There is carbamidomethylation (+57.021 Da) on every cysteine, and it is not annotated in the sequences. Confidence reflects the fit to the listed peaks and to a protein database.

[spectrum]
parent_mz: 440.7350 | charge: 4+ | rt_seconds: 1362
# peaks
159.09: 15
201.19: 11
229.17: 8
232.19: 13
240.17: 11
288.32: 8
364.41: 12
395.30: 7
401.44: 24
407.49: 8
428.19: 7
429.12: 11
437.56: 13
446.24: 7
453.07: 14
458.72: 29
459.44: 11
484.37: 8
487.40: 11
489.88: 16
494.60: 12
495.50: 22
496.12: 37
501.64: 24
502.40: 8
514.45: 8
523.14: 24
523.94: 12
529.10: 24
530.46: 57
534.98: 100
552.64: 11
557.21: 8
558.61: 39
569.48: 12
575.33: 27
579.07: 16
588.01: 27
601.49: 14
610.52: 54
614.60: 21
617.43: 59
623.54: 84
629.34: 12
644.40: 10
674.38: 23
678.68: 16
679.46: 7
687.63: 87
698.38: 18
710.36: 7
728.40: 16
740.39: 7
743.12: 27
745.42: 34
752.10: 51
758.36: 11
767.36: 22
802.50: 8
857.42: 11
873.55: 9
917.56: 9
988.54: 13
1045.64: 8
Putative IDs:
  SAVEKAEGDKQSEIIR	secure
Formula: C73H126N22O28; Theoretical neutral mass: 1758.9112 Da; Precursor mass error: -0.2 ppm; Backbone bonds with an ion: 14 of 15; Observed mass: 1758.911 Da
Explained peaks:
y14+++ 534.98
y12++ 687.63
y11++ 623.54
y5+ 617.43
y4+ 530.46
y13++ 752.10
y15+++ 558.61
y6+ 745.42
y10++ 588.01
y3+ 401.44
b7-NH3+ 698.38
b2+ 159.09
y7++ 437.56
y8+ 988.54
b3-H2O+ 240.17
a5+ 487.40
y7+ 873.55
y9+ 1045.64
y2+ 288.32
y9-H2O++ 514.45

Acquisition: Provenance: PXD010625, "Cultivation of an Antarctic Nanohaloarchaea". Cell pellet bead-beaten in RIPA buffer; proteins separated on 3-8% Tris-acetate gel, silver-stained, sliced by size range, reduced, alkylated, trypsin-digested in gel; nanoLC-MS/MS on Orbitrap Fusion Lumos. The enzyme used for digestion was trypsin. For these measurements the instrument was Orbitrap Fusion Lumos. Fragment masses are of low resolution, good to about 0.5 m/z.